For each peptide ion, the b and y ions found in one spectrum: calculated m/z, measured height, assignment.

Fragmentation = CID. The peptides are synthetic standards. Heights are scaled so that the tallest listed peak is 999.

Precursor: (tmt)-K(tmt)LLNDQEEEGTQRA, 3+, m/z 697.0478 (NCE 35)
(1389.62, 20) <y12>, (1276.54, 50) <y11>, (1162.50, 40) <y10>, (1047.47, 270) <y9>, (1042.67, 30) <b5>, (927.64, 20) <b4>, (922.49, 60) <b12 2+>, (919.41, 90) <y8>
(858.46, 60) <b11 2+>, (813.60, 30) <b3>, (807.94, 110) <b10 2+>, (790.37, 160) <y7>, (779.43, 200) <b9 2+>, (714.91, 290) <b8 2+>, (700.51, 30) <b2>, (661.33, 210) <y6>
(650.39, 230) <b7 2+>, (587.43, 50) <b1>, (585.87, 130) <b6 2+>, (532.28, 200) <y5>, (521.84, 999) <b5 2+>, (475.26, 10) <y4>, (464.32, 150) <b4 2+>, (407.30, 100) <b3 2+>
(374.21, 20) <y3>, (350.76, 100) <b2 2+>, (294.22, 70) <b1 2+>

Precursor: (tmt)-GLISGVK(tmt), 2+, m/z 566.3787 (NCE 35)
(845.57, 140) <y6>, (756.48, 300) <b6>, (732.48, 599) <y5>, (657.41, 200) <b5>, (619.40, 999) <y4>, (600.39, 240) <b4>, (532.37, 360) <y3>, (513.36, 629) <b3>
(475.34, 100) <y2>, (400.28, 649) <b2>, (376.28, 480) <y1>, (287.19, 240) <b1>

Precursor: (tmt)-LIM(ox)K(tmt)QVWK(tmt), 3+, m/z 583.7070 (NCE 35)
(703.93, 10) <y7 2+>, (594.38, 10) <b6 2+>, (562.36, 999) <y2>, (544.85, 10) <b5 2+>

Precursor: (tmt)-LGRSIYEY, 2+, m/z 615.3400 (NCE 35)
(1048.60, 40) <b7>, (919.56, 60) <b6>, (887.43, 100) <y7>, (756.49, 40) <b5>, (643.41, 10) <b4>, (587.27, 30) <y4>, (556.38, 30) <b3>, (524.80, 999) <b7 2+>
(474.19, 20) <y3>, (460.28, 170) <b6 2+>, (400.28, 10) <b2>, (378.75, 50) <b5 2+>, (343.25, 30) <b1>, (322.21, 60) <b4 2+>, (311.12, 10) <y2>, (182.08, 20) <y1>

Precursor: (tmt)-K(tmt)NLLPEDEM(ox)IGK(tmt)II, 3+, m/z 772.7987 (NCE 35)
(1389.75, 50) <y10>, (1163.65, 10) <y8>, (1048.63, 70) <y7>, (927.64, 130) <b4>, (919.58, 20) <y6>, (857.98, 10) <b11 2+>, (829.47, 60) <b10 2+>, (814.56, 30) <b3>
(751.92, 999) <y11 2+>, (701.47, 20) <b2>, (699.41, 80) <b8 2+>, (695.38, 60) <y10 2+>, (659.47, 140) <y4>, (634.88, 280) <b7 2+>, (602.44, 20) <y3>, (577.37, 60) <b6 2+>
(464.32, 260) <b4 2+>, (407.78, 90) <b3 2+>, (351.24, 30) <b2 2+>

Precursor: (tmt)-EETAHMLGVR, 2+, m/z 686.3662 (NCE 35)
(1197.61, 340) <b9>, (1098.55, 160) <b8>, (1041.52, 180) <b7>, (1013.52, 440) <y9>, (928.44, 290) <b6>, (884.48, 559) <y8>, (797.40, 420) <b5>, (783.43, 230) <y7>
(712.39, 290) <y6>, (660.34, 450) <b4>, (599.31, 190) <b9 2+>, (589.30, 180) <b3>, (575.33, 160) <y5>, (549.78, 999) <b8 2+>, (521.27, 230) <b7 2+>, (507.26, 70) <y9 2+>
(488.26, 380) <b2>, (464.72, 390) <b6 2+>, (444.29, 200) <y4>, (442.74, 10) <y8 2+>, (399.20, 749) <b5 2+>, (359.21, 270) <b1>, (356.70, 20) <y6 2+>, (331.21, 160) <y3>
(274.19, 30) <y2>

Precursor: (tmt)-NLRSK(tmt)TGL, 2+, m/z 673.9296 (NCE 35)
(1158.74, 20) <b6>, (1057.69, 20) <b5>, (1003.65, 90) <y7>, (890.56, 90) <y6>, (734.46, 430) <y5>, (700.43, 40) <b4>, (647.43, 200) <y4>, (613.40, 230) <b3>
(608.38, 999) <b7 2+>, (579.87, 220) <b6 2+>, (529.35, 280) <b5 2+>, (502.33, 130) <y7 2+>, (457.30, 100) <b2>, (445.78, 50) <y6 2+>, (367.73, 20) <y5 2+>, (344.21, 180) <b1>

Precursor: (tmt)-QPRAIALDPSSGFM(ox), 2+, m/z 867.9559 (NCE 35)
(1422.79, 10) <b12>, (1377.68, 40) <y13>, (1278.74, 20) <b10>, (1094.65, 999) <b8>, (979.62, 70) <b7>, (940.41, 10) <y9>, (795.50, 40) <b5>, (785.43, 190) <b13 2+>
(756.29, 30) <y7>, (711.90, 70) <b12 2+>, (683.39, 20) <b11 2+>, (682.42, 20) <b4>, (641.26, 460) <y6>, (639.87, 20) <b10 2+>, (547.83, 559) <b8 2+>, (490.32, 10) <b7 2+>
(457.18, 30) <y4>, (358.23, 30) <b1>, (313.12, 10) <y2>

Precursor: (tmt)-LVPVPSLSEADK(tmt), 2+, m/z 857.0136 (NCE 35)
(1370.77, 110) <y11>, (1337.75, 170) <b11>, (1271.70, 999) <y10>, (1222.72, 10) <b10>, (1174.65, 30) <y9>, (1151.69, 40) <b9>, (1075.58, 470) <y8>, (978.53, 20) <y7>
(935.61, 20) <b7>, (891.50, 30) <y6>, (822.53, 10) <b6>, (778.41, 80) <y5>, (691.38, 30) <y4>, (685.89, 40) <y11 2+>, (638.44, 210) <b4>, (636.36, 10) <y10 2+>
(562.34, 70) <y3>, (539.38, 40) <b3>, (538.30, 50) <y8 2+>, (491.30, 30) <y2>, (442.32, 490) <b2>, (376.28, 210) <y1>, (343.25, 320) <b1>

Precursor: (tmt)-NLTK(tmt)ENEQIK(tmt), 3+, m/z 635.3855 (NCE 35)
(1287.73, 32) <b7>, (1044.65, 32) <b5>, (989.55, 64) <y6>, (860.50, 354) <y5>, (780.97, 612) <y9 2+>, (764.94, 709) <b9 2+>, (746.46, 193) <y4>, (724.43, 483) <y8 2+>
(708.40, 999) <b8 2+>, (673.91, 226) <y7 2+>, (644.37, 419) <b7 2+>, (617.42, 644) <y3>, (579.85, 774) <b6 2+>, (558.34, 161) <b3>, (522.83, 612) <b5 2+>, (489.36, 322) <y2>
(458.31, 258) <b4 2+>, (457.30, 290) <b2>, (376.28, 580) <y1>, (344.21, 226) <b1>

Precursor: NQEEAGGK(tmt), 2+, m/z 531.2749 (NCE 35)
(819.44, 490) <y6>, (690.40, 350) <y5>, (686.27, 60) <b7>, (629.25, 150) <b6>, (572.23, 380) <b5>, (561.36, 629) <y4>, (501.19, 400) <b4>, (490.32, 999) <y3>
(474.25, 80) <y7 2+>, (433.30, 350) <y2>, (410.22, 20) <y6 2+>, (376.28, 150) <y1>, (372.15, 190) <b3>, (243.11, 220) <b2>